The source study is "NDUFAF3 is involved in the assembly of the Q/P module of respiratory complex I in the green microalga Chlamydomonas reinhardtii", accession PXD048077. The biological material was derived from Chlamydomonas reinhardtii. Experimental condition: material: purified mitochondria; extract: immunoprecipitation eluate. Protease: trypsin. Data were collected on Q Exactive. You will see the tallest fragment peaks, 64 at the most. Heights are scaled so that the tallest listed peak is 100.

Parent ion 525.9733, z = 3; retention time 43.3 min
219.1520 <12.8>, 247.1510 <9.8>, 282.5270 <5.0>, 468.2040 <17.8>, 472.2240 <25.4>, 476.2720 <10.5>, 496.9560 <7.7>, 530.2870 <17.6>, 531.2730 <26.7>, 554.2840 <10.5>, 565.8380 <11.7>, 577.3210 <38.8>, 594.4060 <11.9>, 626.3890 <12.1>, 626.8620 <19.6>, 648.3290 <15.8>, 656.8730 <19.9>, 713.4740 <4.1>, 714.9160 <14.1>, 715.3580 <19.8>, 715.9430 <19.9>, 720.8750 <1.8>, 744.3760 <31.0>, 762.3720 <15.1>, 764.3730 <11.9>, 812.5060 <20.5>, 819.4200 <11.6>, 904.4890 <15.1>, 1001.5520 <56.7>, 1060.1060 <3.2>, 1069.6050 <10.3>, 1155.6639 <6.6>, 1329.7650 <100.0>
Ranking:
- FVVTKPEVVTDTLK - strong
Chemical formula: C73H122N16O22
Calculated monoisotopic mass: 1574.8920 Da
Precursor mass error: +3.9 ppm
Intensity explained: 44%
Bond coverage: 6 of 13
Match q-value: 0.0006
Precursor neutral mass: 1574.898 Da
Annotated peaks: [(476.27, "y4"), (577.32, "y5"), (904.49, "y8"), (1001.55, "y9"), (1329.77, "y12"), (714.92, "y13(2+)"), (656.87, "y12-NH3(2+)"), (219.15, "a2")]